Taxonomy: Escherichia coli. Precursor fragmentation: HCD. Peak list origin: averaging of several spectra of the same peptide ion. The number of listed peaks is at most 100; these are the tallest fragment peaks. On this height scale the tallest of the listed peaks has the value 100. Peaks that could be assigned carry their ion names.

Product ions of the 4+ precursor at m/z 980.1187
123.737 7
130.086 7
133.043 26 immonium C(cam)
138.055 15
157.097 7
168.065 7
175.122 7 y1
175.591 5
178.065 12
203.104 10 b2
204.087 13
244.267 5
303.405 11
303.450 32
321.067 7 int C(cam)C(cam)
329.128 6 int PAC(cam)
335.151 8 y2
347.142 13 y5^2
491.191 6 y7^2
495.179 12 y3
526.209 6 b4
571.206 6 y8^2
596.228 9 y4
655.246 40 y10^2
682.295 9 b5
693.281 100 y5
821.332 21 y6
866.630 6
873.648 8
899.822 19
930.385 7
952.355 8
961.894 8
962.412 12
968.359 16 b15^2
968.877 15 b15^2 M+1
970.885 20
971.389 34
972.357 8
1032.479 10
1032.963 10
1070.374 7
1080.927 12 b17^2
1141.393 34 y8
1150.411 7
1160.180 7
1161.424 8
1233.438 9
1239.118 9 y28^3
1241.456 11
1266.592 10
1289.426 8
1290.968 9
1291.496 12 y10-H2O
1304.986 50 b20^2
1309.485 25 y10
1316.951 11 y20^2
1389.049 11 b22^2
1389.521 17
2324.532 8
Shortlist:
* TTC(cam)YRPSC(cam)C(cam)VSSC(cam)C(cam)RPQC(cam)C(cam)QPAC(cam)C(cam)QPTC(cam)C(cam)R (confidence 99%)
Mods: carbamidomethylation on C3, carbamidomethylation on C8, carbamidomethylation on C9, carbamidomethylation on C13, carbamidomethylation on C14, carbamidomethylation on C18, carbamidomethylation on C19, carbamidomethylation on C23, carbamidomethylation on C24, carbamidomethylation on C28 and carbamidomethylation on C29
Formula: C146H237N53O52S11
Monoisotopic mass: 3916.4458 Da
Matched intensity: 56%
Bond coverage: 15 of 29
Residues the ladder does not order: C3-Y4, P6-V10, S11-R15, P16-Q17, C18-Q20, P21-A22